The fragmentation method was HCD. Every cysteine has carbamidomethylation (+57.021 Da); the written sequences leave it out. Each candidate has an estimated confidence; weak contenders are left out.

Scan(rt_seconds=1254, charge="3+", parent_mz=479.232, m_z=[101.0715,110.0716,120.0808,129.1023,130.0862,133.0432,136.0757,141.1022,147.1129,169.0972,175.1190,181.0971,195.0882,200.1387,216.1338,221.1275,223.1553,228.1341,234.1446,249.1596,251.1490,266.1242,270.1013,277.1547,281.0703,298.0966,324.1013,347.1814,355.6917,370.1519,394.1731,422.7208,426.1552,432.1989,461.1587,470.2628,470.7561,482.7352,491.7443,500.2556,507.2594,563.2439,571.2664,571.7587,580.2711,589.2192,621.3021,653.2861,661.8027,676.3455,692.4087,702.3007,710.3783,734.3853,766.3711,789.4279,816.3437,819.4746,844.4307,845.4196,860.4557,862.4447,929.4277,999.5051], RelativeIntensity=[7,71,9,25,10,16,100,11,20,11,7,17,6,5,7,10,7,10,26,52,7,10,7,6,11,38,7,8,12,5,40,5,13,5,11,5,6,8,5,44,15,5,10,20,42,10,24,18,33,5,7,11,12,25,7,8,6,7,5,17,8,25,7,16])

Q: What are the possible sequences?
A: LYCHQLNICSK (confidence 99%)

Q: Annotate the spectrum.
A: 147.1129 y(1); 234.1446 y(2); 394.1731 y(3); 507.2594 y(4); 621.3021 y(5); 734.3853 y(6); 862.4447 y(7); 999.5051 y(8); 500.2556 y(8)²⁺; 580.2711 y(9)²⁺; 661.8027 y(10)²⁺; 277.1547 b(2); 702.3007 b(5); 929.4277 b(7); 129.1023 y(1)-H2O; 130.0862 y(1)-NH3; 216.1338 y(2)-H2O; 844.4307 y(7)-H2O; 845.4196 y(7)-NH3; 422.7208 y(7)-H2O²⁺; 491.7443 y(8)-NH3²⁺; 571.2664 y(9)-H2O²⁺; 571.7587 y(9)-NH3²⁺; 653.2861 y(10)-NH3²⁺; 249.1596 a(2); 200.1387 LN-CO internal; 228.1341 LN internal; 266.1242 HQ internal; 270.1013 CH-CO internal; 298.0966 CH internal; 324.1013 YC internal; 426.1552 CHQ internal; 461.1587 YCH internal; 589.2192 YCHQ internal; 101.0715 immonium Q; 110.0716 immonium H; 133.0432 immonium C(cam); 136.0757 immonium Y